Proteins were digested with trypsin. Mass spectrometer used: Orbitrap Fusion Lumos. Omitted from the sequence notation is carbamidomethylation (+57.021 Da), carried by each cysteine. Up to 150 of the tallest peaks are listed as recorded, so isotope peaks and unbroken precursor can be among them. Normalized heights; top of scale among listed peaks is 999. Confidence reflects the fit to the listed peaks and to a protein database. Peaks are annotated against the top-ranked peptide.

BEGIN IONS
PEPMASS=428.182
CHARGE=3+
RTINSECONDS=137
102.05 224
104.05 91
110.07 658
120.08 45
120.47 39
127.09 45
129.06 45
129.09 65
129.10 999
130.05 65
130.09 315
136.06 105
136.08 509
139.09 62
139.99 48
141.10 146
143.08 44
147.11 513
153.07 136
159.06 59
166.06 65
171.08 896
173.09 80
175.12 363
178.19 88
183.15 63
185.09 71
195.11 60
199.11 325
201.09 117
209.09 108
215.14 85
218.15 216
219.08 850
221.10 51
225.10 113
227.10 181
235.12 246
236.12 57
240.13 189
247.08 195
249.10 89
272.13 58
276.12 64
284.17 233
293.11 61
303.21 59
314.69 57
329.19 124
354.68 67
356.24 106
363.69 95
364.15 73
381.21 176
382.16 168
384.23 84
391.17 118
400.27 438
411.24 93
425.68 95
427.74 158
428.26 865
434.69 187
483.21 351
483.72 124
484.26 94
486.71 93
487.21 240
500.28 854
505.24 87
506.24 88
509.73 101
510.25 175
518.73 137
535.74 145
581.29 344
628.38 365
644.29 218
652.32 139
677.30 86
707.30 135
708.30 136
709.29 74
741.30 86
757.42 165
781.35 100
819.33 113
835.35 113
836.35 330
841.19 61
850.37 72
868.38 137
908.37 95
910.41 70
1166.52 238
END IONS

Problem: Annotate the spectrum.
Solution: Imm-E = 102.05, Imm-M = 104.05, Imm-H = 110.07, y_1-H2O = 129.10, y_1-NH3 = 130.09, y_1 = 147.11, a_2 = 219.08, b_2 = 247.08, y_2 = 284.17, y_6-H2O²⁺ = 382.16, y_6²⁺ = 391.17, y_7-H2O²⁺ = 425.68, y_7²⁺ = 434.69, y_8²⁺ = 483.21, y_4 = 484.26, y_9-H2O²⁺ = 509.73, y_9²⁺ = 518.73, y_5 = 644.29, y_6 = 781.35, y_7-H2O = 850.37, y_7 = 868.38

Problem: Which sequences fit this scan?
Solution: DMAPSHCAEHK
Confidence: almost certain
Other candidates: none close